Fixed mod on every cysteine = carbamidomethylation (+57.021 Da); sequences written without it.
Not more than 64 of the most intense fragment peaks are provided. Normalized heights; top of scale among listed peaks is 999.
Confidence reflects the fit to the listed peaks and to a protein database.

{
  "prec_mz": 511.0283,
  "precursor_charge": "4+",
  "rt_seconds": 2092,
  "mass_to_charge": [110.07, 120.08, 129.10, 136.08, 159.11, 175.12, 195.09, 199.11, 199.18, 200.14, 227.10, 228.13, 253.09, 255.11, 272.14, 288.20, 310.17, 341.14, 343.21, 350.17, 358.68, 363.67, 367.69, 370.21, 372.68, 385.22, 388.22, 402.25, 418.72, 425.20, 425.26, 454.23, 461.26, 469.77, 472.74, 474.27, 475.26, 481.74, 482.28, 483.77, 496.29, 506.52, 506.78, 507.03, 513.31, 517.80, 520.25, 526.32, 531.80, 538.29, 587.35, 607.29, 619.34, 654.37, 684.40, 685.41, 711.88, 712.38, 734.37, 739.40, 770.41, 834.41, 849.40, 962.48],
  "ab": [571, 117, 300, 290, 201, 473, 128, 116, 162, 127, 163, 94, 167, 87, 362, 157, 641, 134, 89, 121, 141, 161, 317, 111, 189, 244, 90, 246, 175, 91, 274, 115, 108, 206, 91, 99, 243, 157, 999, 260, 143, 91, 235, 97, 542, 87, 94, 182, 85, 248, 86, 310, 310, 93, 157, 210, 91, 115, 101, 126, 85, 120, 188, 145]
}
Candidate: RDLKPENILLDDHGHIR
Chance of being right: 99%
Chemical formula: C88H145N29O27; Mass error: -1.2 ppm; Share of listed intensity explained: 69%; Bond coverage: 13 of 16; From protein: G protein-coupled receptor kinase 6 (GRK6, P43250); Protein's organism: Homo sapiens
Peaks accounted for: y1+ at 175.12 | y2+ at 288.20 | y3+ at 425.26 | y4+ at 482.28 | y5+ at 619.34 | y5++ at 310.17 | y6+ at 734.37 | y6++ at 367.69 | y7+ at 849.40 | y7++ at 425.20 | y8+ at 962.48 | y8++ at 481.74 | y9++ at 538.29 | b2+ at 272.14 | b3+ at 385.22 | b4+ at 513.31 | b6+ at 739.40 | b6++ at 370.21 | b8++ at 483.77 | b11++ at 654.37 | b12++ at 711.88 | y6-H2O++ at 358.68 | y8-H2O++ at 472.74 | b2-NH3+ at 255.11 | b4-NH3+ at 496.29 | b7-NH3++ at 418.72 | b8-NH3++ at 475.26 | b9-NH3++ at 531.80 | precursor-H2O++++ at 506.52 | precursor-NH3++++ at 506.78 | int. HG at 195.09 | int. PE-CO at 199.11 | int. NI-CO at 200.14 | int. PE at 227.10 | int. NI at 228.13 | int. DH at 253.09 | int. PEN at 341.14 | immonium H at 110.07 | precursor-NH3++++ M+1 at 507.03

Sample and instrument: Material from Homo sapiens was analysed. Fragmentation was done with HCD.